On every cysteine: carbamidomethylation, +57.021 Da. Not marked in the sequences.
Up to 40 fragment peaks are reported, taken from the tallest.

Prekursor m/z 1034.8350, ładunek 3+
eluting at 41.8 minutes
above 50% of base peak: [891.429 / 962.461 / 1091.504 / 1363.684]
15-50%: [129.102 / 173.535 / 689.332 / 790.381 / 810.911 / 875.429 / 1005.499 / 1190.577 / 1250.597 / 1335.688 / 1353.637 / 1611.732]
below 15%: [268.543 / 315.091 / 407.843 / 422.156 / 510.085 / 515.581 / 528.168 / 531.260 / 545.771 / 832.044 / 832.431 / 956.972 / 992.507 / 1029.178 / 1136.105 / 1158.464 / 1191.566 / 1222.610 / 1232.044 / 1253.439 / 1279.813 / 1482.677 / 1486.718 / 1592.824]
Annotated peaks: 531.260 -> y5 | 689.332 -> y7 +SA | 790.381 -> y8 +T | 891.429 -> y9 +T | 962.461 -> y10 +A | 1091.504 -> y11 +E | 1190.577 -> y12 +V | 1353.637 -> y13 +Y | 1482.677 -> y14 +E | 1611.732 -> y15 +E | 1005.499 -> b8 | 1250.597 -> b11 +SSA | 1363.684 -> b12 +I | 810.911 -> b14(2+) +KE | 875.429 -> b15(2+) +E | 956.972 -> b16(2+) +Y | 1222.610 -> a11 | 1335.688 -> a12 | 422.156 -> EEY internal
Proposed peptides:
#1 SQEYDRLISSAIKEEYVEATTSAGNQGR: very likely, 90%
Elemental formula: C130H208N38O50
Precursor error: -2.2 ppm
Share of listed intensity explained: 68%
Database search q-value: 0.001
Residues whose order the peaks leave open: S1-I8, S9-A11, S22-A23, G24-R28

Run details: The enzyme used for digestion was trypsin. The instrument in this experiment was Orbitrap Fusion.